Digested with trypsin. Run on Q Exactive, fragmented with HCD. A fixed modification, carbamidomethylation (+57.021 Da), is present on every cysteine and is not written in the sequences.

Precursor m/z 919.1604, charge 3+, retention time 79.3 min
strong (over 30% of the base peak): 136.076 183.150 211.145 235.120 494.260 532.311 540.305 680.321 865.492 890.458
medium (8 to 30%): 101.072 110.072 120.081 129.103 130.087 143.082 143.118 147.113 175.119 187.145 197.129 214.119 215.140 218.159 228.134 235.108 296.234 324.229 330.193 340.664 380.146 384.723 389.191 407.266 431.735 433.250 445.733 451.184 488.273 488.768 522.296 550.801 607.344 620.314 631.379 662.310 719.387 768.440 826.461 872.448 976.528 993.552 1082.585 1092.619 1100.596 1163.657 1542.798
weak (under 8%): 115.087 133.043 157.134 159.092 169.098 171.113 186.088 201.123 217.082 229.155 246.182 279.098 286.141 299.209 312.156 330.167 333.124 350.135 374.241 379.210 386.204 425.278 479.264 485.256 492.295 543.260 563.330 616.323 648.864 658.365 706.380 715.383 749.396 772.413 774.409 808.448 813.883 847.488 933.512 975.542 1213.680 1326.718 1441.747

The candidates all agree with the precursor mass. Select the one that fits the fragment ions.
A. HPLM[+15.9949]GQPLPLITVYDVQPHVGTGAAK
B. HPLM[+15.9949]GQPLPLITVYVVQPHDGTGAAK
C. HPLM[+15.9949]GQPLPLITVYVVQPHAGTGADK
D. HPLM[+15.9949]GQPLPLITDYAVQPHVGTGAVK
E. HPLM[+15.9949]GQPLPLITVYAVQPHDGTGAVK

Answer: D

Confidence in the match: secure
Peak identities:
y1	147.113
y2	246.182
y4	374.241
y6	532.311
y7	631.379
y8	768.440
y8++	384.723
y9	865.492
y9++	433.250
y10	993.552
y11	1092.619
y12	1163.657
y13	1326.718
y14	1441.747
y15	1542.798
y18++	933.512
b2	235.120
b6	680.321
b6++	340.664
b7++	389.191
b8	890.458
b8++	445.733
b9++	494.260
b10	1100.596
b10++	550.801
b11	1213.680
b11++	607.344
b13++	715.383
y1-H2O	129.103
y1-NH3	130.087
y2-NH3	229.155
y3-H2O	299.209
y9-H2O	847.488
y10-H2O	975.542
y10-NH3	976.528
y10-H2O++	488.273
y10-NH3++	488.768
b3-H2O	330.193
b6-CH4SO	616.323
b6-H2O	662.310
b8-CH4SO	826.461
b8-H2O	872.448
b9-H2O++	485.256
b10-H2O	1082.585
b12-H2O++	648.864
b13-H2O++	706.380
int(AV-CO)	143.118
int(AV)	171.113
int(PL-CO)	183.150
int(GQ)	186.088
int(IT-CO)	187.145
int(IT-H2O)	197.129
int(PL)	211.145
int(IT)	215.140
int(TD)	217.082
int(VQ)	228.134
int(YA)	235.108
int(DY)	279.098
int(ITD-H2O)	312.156
int(LPL)	324.229
int(ITD)	330.167
int(M[+15.9949]GQ)	333.124
int(DYA)	350.135
int(TDY)	380.146
int(PLIT)	425.278
int(TDYA)	451.184
int(PLITD)	540.305
int(PLM[+15.9949]GQ)	543.260
immonium Q	101.072
immonium H	110.072
immonium Y	136.076